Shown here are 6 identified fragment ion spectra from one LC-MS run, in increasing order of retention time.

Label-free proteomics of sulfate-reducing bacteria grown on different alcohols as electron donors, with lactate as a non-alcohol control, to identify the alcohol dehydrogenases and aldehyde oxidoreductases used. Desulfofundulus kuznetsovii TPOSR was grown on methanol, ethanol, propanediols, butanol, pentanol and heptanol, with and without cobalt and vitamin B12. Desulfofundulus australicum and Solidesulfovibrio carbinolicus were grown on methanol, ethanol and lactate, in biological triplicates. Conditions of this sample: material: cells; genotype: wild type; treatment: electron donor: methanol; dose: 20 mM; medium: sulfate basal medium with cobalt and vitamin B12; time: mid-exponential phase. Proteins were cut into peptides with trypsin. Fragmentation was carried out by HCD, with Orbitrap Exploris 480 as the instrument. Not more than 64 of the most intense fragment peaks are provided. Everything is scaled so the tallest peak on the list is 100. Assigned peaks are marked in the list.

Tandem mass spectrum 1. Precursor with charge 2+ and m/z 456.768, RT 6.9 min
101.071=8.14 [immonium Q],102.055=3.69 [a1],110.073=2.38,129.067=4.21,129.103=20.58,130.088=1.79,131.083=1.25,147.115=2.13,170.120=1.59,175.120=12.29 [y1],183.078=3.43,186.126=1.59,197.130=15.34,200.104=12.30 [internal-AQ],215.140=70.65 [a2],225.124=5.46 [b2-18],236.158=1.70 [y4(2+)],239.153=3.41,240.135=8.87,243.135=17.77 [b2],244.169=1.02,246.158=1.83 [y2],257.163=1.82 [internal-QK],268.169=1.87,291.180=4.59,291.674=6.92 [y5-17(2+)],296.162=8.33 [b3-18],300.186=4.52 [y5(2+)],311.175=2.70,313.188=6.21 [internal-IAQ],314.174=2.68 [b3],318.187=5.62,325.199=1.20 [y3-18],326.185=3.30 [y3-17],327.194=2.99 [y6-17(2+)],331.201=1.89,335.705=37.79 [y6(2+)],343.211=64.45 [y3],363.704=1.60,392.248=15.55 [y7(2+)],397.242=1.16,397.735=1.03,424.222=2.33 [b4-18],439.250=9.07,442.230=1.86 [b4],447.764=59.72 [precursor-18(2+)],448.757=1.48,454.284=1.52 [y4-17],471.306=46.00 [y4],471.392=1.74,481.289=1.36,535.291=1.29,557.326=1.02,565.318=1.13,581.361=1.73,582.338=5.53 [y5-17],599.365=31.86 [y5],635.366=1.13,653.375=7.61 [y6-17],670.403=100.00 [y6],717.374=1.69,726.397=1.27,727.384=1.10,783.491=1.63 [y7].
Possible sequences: {"EIAQKPAR": "almost certain"}
Elemental formula: C39H69N13O12; Calculated monoisotopic mass: 911.5189 Da

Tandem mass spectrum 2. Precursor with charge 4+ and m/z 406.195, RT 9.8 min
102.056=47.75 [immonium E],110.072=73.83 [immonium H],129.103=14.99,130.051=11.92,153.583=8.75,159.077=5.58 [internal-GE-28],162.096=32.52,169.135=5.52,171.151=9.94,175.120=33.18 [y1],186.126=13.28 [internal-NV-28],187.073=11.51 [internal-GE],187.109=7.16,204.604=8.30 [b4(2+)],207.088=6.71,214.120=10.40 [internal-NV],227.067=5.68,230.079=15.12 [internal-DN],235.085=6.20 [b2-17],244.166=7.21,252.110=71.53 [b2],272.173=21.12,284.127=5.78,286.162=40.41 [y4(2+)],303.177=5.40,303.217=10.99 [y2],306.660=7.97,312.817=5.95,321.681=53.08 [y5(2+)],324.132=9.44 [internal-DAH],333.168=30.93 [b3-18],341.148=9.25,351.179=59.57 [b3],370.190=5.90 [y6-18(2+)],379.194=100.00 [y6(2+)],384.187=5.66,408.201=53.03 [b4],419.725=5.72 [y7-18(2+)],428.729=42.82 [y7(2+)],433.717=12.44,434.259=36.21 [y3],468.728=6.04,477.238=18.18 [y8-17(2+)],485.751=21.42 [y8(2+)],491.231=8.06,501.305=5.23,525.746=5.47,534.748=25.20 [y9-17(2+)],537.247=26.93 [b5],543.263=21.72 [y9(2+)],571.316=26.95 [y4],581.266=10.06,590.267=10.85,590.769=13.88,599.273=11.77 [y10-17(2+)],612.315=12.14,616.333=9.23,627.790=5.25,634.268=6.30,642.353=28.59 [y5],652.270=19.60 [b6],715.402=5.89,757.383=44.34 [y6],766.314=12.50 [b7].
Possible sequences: {"HNVGEDNVDAHMKR": "almost certain"}
Elemental formula: C65H104N24O23S; Calculated monoisotopic mass: 1620.7427 Da

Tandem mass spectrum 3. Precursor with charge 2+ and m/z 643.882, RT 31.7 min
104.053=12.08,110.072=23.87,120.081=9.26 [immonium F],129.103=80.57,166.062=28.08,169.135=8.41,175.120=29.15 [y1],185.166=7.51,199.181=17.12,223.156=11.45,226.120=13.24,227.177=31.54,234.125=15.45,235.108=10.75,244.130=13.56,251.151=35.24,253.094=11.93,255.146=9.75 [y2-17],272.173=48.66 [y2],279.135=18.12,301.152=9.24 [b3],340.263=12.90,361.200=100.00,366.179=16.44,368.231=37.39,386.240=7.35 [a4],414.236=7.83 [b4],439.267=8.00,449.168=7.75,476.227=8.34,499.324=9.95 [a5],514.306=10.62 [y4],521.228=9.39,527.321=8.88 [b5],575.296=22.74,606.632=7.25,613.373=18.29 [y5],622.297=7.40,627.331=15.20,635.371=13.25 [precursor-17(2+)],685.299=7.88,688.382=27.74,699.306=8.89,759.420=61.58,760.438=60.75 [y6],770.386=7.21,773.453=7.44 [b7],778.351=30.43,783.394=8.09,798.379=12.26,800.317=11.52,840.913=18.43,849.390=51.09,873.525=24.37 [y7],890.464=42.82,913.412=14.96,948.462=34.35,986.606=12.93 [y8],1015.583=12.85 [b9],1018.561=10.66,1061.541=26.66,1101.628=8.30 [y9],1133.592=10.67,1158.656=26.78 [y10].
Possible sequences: {"KGDLLFVIEPR": "almost certain"}
Elemental formula: C60H99N15O16; Calculated monoisotopic mass: 1285.7394 Da
Likely interfering peptide: ILLVAGGWSSER, charge 2, m/z 644.36; its peaks: 227.177 is b2, 340.263 is b3, 778.351 is y7, 849.390 is y8, 948.462 is y9, 1061.541 is y10

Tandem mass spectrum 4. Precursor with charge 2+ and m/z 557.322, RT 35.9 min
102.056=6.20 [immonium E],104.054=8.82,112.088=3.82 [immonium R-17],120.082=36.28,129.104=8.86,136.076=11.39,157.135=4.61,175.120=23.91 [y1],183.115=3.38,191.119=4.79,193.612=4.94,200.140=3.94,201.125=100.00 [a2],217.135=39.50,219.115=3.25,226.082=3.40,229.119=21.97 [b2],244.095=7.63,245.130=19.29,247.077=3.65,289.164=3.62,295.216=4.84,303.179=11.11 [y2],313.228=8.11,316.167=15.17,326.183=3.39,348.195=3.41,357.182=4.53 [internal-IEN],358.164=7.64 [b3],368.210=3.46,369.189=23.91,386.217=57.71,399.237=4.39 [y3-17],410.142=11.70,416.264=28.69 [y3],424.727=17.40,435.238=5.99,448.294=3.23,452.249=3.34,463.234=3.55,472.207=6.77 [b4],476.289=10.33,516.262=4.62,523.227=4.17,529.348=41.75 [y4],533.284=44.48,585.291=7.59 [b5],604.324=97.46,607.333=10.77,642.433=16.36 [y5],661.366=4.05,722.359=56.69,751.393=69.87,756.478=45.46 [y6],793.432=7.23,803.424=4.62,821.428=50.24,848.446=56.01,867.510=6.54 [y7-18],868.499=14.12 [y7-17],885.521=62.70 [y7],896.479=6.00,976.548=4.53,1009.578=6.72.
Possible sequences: {"DIENLLLQR": "almost certain"}
Elemental formula: C48H84N14O16; Calculated monoisotopic mass: 1112.6190 Da
Likely interfering peptide: KALYMDVPFAFPNR, charge 3, m/z 556.96; its peaks: 200.140 is b2, 289.164 is y2, 313.228 is b3, 386.217 is y3, 476.289 is b4, 533.284 is y4, 604.324 is y5, 607.333 is b5, 722.359 is b6, 751.393 is y6, 821.428 is b7, 848.446 is y7

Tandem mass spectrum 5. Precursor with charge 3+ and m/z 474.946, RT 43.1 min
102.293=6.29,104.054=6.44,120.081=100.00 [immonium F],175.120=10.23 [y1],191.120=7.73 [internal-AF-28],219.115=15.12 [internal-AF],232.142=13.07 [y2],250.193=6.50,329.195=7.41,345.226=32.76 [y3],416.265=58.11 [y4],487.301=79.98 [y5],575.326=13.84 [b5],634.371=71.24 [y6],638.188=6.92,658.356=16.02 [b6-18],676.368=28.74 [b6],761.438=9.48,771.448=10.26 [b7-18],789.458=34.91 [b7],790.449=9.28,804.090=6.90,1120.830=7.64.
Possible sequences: {"KAFVETLFAALGR": "almost certain"}
Elemental formula: C67H107N17O17; Calculated monoisotopic mass: 1421.8031 Da

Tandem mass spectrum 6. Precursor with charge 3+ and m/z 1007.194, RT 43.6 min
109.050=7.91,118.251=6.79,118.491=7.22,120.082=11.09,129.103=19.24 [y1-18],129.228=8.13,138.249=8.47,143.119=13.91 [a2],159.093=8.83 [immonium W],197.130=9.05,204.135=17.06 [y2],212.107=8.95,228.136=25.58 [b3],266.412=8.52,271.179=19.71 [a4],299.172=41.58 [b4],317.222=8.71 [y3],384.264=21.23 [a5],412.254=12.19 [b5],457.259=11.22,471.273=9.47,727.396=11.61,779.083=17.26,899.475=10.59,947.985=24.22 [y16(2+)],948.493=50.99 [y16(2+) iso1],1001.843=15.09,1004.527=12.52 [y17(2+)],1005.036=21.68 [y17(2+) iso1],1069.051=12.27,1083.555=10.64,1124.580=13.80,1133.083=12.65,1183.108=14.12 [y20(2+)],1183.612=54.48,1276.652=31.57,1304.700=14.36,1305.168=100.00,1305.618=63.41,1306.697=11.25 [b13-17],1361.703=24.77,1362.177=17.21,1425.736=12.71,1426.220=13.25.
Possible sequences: {"GIGALGWTQQLPTEDRYLMTQTELLGK": "highly likely"}
Elemental formula: C134H215N35O42S; Calculated monoisotopic mass: 3018.5485 Da